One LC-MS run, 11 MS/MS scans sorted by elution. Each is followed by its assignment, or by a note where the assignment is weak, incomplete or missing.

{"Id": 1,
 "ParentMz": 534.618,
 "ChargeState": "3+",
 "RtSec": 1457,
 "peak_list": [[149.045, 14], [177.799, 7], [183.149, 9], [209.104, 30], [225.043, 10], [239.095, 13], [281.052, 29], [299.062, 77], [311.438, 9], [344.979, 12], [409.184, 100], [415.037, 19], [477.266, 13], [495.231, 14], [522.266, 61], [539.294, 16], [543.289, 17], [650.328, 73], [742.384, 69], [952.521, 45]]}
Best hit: HAAEIQPLAQSHATK - good
PTMs: none | Calculated monoisotopic mass: 1600.8322 Da | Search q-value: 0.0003 | Order taken from the database: H1-A2, A3-E4, P7-L8, A9-Q10, S11-K15
What each peak is:
* 209.104 = b2
* 409.184 = b4
* 522.266 = b5
* 543.289 = y5
* 650.328 = b6
* 742.384 = y7
* 952.521 = y9

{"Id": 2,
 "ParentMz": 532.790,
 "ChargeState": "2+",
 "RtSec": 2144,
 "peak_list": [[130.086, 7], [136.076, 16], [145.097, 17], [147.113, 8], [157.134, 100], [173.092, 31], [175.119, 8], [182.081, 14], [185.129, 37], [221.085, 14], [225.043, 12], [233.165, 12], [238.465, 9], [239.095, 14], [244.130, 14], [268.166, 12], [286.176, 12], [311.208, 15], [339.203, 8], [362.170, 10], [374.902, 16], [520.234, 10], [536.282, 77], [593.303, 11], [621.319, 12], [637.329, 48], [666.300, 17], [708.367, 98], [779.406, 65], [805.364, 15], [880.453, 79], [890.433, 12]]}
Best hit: ALTAATPYTR - firm
PTMs: none | Calculated monoisotopic mass: 1063.5662 Da | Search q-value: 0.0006 | Order taken from the database: A1-L2, P7-T9
What each peak is:
* 136.076 = immonium Y
* 145.097 = int(TA-CO)
* 157.134 = a2
* 173.092 = int(TA)
* 175.119 = y1
* 185.129 = b2
* 244.130 = int(TAA)
* 268.166 = b3-H2O
* 286.176 = b3
* 339.203 = b4-H2O
* 362.170 = int(TPY)
* 536.282 = y4
* 637.329 = y5
* 708.367 = y6
* 779.406 = y7
* 880.453 = y8

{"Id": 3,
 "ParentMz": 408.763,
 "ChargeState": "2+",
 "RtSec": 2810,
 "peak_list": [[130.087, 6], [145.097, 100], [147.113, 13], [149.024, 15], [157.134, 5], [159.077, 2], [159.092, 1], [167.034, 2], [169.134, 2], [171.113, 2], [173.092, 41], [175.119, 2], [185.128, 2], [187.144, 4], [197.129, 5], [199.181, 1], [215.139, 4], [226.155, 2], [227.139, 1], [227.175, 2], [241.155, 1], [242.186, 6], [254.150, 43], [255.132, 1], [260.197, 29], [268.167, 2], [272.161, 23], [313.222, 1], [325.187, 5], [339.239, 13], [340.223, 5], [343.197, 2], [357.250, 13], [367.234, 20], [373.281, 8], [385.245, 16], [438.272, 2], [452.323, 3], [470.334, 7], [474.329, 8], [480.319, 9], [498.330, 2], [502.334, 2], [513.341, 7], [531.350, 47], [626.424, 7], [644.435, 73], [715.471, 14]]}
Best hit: TALGTILK - firm
PTMs: none | Calculated monoisotopic mass: 815.5117 Da | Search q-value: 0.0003 | Order taken from the database: none
What each peak is:
* 130.087 = y1-NH3
* 145.097 = a2
* 147.113 = y1
* 157.134 = int(AL-CO)
* 159.077 = int(GT)
* 171.113 = int(LG)
* 173.092 = b2
* 185.128 = int(AL)
* 187.144 = int(TI-CO)
* 197.129 = int(TI-H2O)
* 199.181 = int(IL-CO)
* 215.139 = int(TI)
* 227.175 = int(IL)
* 242.186 = y2-H2O
* 254.150 = int(LGT-H2O)
* 260.197 = y2
* 268.167 = b3-H2O
* 272.161 = int(LGT)
* 325.187 = b4-H2O
* 343.197 = b4
* 373.281 = y3
* 385.245 = int(LGTI)
* 474.329 = y4
* 513.341 = y5-H2O
* 531.350 = y5
* 626.424 = y6-H2O
* 644.435 = y6
* 715.471 = y7

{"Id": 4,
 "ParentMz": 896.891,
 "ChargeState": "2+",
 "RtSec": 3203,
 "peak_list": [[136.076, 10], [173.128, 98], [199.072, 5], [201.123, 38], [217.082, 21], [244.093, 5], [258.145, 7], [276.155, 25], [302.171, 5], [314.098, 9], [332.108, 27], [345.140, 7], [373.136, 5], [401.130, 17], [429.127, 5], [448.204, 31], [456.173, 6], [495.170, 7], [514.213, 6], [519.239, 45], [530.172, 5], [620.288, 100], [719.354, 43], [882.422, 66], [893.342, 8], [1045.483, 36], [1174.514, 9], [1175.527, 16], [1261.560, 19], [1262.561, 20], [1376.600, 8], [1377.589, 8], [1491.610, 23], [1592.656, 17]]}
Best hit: SLTDDSEYYVTAGDEK - firm
PTMs: none | Calculated monoisotopic mass: 1791.7687 Da | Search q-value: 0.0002 | Order taken from the database: S1-L2, G13-D14, E15-K16
What each peak is:
* 136.076 = immonium Y
* 173.128 = a2
* 199.072 = int(TD-H2O)
* 201.123 = b2
* 217.082 = int(TD)
* 244.093 = int(AGD)
* 258.145 = y2-H2O
* 276.155 = y2
* 302.171 = b3
* 314.098 = int(TDD-H2O)
* 332.108 = int(TDD)
* 345.140 = int(TAGD)
* 373.136 = int(AGDE)
* 448.204 = y4
* 456.173 = int(EYY)
* 495.170 = int(DSEY)
* 514.213 = b5-H2O
* 519.239 = y5
* 620.288 = y6
* 719.354 = y7
* 882.422 = y8
* 1045.483 = y9
* 1174.514 = y10
* 1261.560 = y11
* 1262.561 = y11 isotope
* 1491.610 = y13
* 1592.656 = y14

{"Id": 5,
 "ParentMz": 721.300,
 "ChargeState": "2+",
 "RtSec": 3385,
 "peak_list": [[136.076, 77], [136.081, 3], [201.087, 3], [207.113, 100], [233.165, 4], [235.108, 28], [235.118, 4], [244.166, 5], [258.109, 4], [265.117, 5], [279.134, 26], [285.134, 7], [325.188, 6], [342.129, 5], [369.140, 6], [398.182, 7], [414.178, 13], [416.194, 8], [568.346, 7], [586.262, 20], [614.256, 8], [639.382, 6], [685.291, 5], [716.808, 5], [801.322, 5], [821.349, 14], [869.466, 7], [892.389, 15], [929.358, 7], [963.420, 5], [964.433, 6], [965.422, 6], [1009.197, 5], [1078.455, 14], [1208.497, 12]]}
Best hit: AYEDAAEEFHPY - firm
PTMs: none | Calculated monoisotopic mass: 1440.5834 Da | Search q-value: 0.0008 | Order taken from the database: A1-Y2, E7-F9, P11-Y12
What each peak is:
* 136.076 = immonium Y
* 201.087 = int(AE)
* 207.113 = a2
* 235.108 = b2
* 235.118 = int(HP)
* 258.109 = int(DAA)
* 279.134 = y2
* 285.134 = int(FH)
* 398.182 = y3-H2O
* 414.178 = int(EFH)
* 416.194 = y3
* 821.349 = y6
* 892.389 = y7
* 963.420 = y8
* 1078.455 = y9

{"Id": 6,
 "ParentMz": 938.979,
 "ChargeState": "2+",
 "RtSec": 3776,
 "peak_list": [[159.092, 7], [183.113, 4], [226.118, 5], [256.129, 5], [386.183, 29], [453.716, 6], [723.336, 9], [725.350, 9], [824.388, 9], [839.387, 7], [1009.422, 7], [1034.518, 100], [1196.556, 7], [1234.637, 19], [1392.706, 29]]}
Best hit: WAQVSATVPITSC[Carbamidomethyl]TVEK - good
PTMs: carbamidomethylation on C13 | Calculated monoisotopic mass: 1875.9400 Da | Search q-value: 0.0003 | Order taken from the database: W1-Q3, S5-A6, T7-V8, P9-I10, S12-K17
What each peak is:
* 159.092 = immonium W
* 386.183 = b3
* 723.336 = y6
* 824.388 = y7
* 1034.518 = y9
* 1234.637 = y11
* 1392.706 = y13

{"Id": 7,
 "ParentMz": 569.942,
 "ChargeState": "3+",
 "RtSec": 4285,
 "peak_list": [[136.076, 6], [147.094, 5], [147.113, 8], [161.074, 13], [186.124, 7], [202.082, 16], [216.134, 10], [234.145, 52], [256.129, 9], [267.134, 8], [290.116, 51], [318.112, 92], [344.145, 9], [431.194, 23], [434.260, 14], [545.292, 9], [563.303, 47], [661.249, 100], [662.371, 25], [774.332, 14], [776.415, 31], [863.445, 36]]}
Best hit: [Carbamidomethyl]-MEIDDLASNVETVSK - fair
What each peak is:
* 147.113 = y1
* 161.074 = a1
* 202.082 = int(SN)
* 216.134 = y2-H2O
* 234.145 = y2
* 290.116 = a2
* 318.112 = b2
* 344.145 = int(IDD)
* 431.194 = b3
* 434.260 = y4
* 545.292 = y5-H2O
* 563.303 = y5
* 661.249 = b5
* 662.371 = y6
* 774.332 = b6
* 776.415 = y7
* 863.445 = y8

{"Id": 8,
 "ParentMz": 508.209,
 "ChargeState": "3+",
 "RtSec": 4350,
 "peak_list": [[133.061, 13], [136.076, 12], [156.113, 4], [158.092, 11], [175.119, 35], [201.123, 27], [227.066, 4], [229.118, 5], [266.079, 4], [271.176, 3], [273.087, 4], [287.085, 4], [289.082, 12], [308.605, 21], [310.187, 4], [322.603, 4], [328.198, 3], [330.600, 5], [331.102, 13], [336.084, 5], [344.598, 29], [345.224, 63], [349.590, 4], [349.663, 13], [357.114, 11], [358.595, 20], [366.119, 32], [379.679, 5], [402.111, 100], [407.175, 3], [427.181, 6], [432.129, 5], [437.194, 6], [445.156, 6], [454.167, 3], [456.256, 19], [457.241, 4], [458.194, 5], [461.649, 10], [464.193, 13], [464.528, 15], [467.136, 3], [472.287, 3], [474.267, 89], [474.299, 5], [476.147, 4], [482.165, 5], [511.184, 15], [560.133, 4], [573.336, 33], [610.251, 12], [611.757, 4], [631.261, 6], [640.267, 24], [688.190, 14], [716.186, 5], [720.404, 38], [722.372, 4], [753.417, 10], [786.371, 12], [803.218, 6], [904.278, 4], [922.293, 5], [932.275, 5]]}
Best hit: DQGGYEDFVEGLR with a calcium ion in place of two protons (+37.947 Da); the site is not settled - good
What each peak is:
* 136.076 = immonium Y
* 158.092 = y1-NH3
* 175.119 = y1
* 201.123 = int(VE-CO)
* 227.066 = b2-NH3
* 229.118 = int(VE)
* 271.176 = y2-NH3
* 328.198 = y3-NH3
* 345.224 = y3
* 427.181 = y11+++
* 456.256 = y4-H2O
* 457.241 = y4-NH3
* 474.267 = y4
* 573.336 = y5
* 611.757 = y10++
* 631.261 = y11-H2O++
* 640.267 = y11++
* 688.190 = b6
* 720.404 = y6
* 803.218 = b7
* 932.275 = b8-H2O

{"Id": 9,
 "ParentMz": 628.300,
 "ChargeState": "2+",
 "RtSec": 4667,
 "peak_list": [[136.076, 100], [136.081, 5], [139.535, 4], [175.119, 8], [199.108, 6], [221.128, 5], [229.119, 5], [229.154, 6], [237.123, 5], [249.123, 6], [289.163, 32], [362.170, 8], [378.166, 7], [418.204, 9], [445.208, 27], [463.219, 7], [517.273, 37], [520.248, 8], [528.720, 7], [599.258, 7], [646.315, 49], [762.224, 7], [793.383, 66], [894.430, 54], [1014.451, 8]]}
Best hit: [Formyl]-GLYTFEVENR - good
PTMs: formylation on the N-terminus | Calculated monoisotopic mass: 1254.5881 Da | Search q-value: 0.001 | Order taken from the database: G1-L2
What each peak is:
* 136.076 = immonium Y
* 175.119 = y1
* 199.108 = b2
* 221.128 = int(TF-CO)
* 229.119 = int(EV)
* 249.123 = int(TF)
* 289.163 = y2
* 362.170 = b3
* 378.166 = int(TFE)
* 418.204 = y3
* 445.208 = b4-H2O
* 463.219 = b4
* 517.273 = y4
* 520.248 = y8-H2O++
* 646.315 = y5
* 793.383 = y6
* 894.430 = y7

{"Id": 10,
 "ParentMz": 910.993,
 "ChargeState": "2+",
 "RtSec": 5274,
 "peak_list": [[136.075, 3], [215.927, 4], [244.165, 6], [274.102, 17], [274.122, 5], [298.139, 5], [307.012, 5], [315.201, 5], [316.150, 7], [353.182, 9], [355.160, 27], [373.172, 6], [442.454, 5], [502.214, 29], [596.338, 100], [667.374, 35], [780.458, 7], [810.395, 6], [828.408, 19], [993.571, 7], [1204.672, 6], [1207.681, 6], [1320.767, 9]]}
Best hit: [Formyl]-SISGEINVNVIAPPSAPK - good
PTMs: formylation on the N-terminus | Calculated monoisotopic mass: 1819.9680 Da | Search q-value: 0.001 | Order taken from the database: S1-S3, I6-V8, N9-V10, P13-S15, P17-K18
What each peak is:
* 244.165 = y2
* 274.102 = int(SGE)
* 298.139 = b3-H2O
* 315.201 = y3
* 316.150 = b3
* 353.182 = int(APPS)
* 355.160 = b4-H2O
* 373.172 = b4
* 502.214 = b5
* 596.338 = y6
* 667.374 = y7
* 780.458 = y8
* 810.395 = b8-H2O
* 828.408 = b8
* 993.571 = y10

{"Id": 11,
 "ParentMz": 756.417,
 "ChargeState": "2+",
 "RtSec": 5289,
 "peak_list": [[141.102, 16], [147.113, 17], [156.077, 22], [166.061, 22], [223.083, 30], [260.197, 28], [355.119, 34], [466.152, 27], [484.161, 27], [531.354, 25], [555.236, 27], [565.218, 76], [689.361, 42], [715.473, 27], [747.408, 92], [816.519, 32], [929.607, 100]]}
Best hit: [Formyl]-HGC[Carbamidomethyl]TVLTALGTILK - good
PTMs: formylation on the N-terminus and carbamidomethylation on C3 | Calculated monoisotopic mass: 1510.8177 Da | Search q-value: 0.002 | Order taken from the database: C3-T4, A8-L9, G10-I12
What each peak is:
* 147.113 = y1
* 166.061 = b1
* 223.083 = b2
* 260.197 = y2
* 355.119 = a3
* 466.152 = b4-H2O
* 484.161 = b4
* 531.354 = y5
* 565.218 = b5-H2O
* 715.473 = y7
* 747.408 = prec-H2O++
* 816.519 = y8
* 929.607 = y9

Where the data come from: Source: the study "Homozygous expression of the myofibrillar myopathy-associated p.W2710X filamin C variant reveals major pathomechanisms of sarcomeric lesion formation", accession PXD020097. Origin (species): Mus musculus. Sample conditions: material: soleus muscle fiber sarcoplasm, laser-microdissected; extract: tryptic digest. The peptides come from proteins digested with trypsin. Source instrument: Q Exactive.